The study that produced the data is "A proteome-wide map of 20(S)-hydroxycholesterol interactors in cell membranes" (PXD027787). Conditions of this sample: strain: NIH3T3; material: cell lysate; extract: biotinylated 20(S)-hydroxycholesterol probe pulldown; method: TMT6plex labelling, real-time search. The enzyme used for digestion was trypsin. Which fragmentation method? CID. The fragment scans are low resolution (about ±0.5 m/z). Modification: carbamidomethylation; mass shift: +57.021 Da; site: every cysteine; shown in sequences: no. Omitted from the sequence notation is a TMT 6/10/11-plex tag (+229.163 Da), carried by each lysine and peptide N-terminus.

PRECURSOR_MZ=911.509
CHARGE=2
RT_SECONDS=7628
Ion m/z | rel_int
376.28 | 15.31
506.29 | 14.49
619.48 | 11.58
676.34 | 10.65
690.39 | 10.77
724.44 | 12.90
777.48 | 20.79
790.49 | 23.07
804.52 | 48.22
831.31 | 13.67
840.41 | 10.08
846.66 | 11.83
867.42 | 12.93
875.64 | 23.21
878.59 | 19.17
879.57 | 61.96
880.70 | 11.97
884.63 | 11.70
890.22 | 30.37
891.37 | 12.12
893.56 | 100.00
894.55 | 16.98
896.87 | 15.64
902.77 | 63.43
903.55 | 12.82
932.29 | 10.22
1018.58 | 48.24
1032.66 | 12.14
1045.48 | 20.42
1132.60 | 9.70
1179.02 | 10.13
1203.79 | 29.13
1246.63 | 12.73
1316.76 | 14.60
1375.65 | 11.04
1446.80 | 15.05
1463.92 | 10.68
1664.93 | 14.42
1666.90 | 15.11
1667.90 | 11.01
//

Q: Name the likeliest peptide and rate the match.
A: EFLGNLDNNSLK (prob. 99%)

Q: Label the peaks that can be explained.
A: 902.77 -> prec-H2O++, 1018.58 -> b7, 804.52 -> y5, 1203.79 -> y9, 790.49 -> b5, 376.28 -> y1, 1446.80 -> b11, 1316.76 -> y10, 506.29 -> b2, 1246.63 -> b9, 1032.66 -> y7, 619.48 -> b3, 690.39 -> y4, 1463.92 -> y11, 676.34 -> b4, 1132.60 -> b8

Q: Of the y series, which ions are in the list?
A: y1, y4, y5, y7, y9, y10 and y11.

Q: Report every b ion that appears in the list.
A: b2, b3, b4, b5, b7, b8, b9 and b11.